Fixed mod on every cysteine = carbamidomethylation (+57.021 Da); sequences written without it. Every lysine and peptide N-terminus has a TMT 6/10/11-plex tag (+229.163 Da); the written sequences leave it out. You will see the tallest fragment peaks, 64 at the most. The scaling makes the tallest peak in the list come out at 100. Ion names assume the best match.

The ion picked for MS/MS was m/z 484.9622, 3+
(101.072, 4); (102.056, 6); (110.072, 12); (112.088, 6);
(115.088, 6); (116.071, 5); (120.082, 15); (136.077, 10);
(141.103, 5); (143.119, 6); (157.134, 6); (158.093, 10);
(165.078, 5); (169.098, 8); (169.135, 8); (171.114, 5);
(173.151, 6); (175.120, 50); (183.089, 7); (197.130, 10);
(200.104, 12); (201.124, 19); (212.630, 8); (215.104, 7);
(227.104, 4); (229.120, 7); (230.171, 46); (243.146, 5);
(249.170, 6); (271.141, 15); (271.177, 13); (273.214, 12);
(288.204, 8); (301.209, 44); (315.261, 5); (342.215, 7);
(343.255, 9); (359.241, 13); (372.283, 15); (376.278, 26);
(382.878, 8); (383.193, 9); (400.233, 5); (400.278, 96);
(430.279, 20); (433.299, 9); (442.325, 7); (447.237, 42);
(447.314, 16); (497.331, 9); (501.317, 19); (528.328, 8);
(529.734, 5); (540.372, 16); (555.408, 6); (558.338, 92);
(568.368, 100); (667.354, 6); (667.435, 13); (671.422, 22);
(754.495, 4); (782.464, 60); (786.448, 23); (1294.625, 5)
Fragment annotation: {"b4": 568.368, "b2": 400.278, "y6": 558.338, "b6": 782.464, "y1": 175.120, "whole tag": 230.171, "b1": 301.209, "y8": 786.448, "y7": 671.422, "y4": 430.279, "internal-DL-CO": 201.124, "y5": 501.317, "a4": 540.372, "internal-GAAA": 271.141, "a2": 372.283, "y2-NH3": 271.177, "b5": 667.435, "y3": 359.241, "internal-GAA": 200.104, "a1": 273.214, "y1-NH3": 158.093, "internal-VP": 197.130, "internal-PAVD": 383.193, "b3": 497.331, "internal-PA": 169.098, "y2": 288.204, "internal-VP-CO": 169.135, "internal-VD": 215.104, "y3-NH3": 342.215, "internal-DL": 229.120, "immonium R-NH3": 112.088, "internal-AV-CO": 143.119, "internal-AV": 171.114, "internal-PA-CO": 141.103}
Call: AVPAVDLGAAAIR
Posterior probability: 0.99
Formula: C62[13C]4H114N17[15N]O18; Mass error: -1.1 ppm; Intensity explained: 75%; Backbone bonds with an ion: 12 of 12; Protein's organism: Cupriavidus necator; Observed mass: 1451.865 Da

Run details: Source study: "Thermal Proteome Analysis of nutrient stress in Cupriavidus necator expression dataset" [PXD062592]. The sample was obtained from Cupriavidus necator H16. Experimental condition: strain: H16; material: cells. Protein cleavage by trypsin. The spectra were recorded on Q Exactive. Peaks come from MaxQuant's processed lists, in which most multiply charged fragments are given as 1+.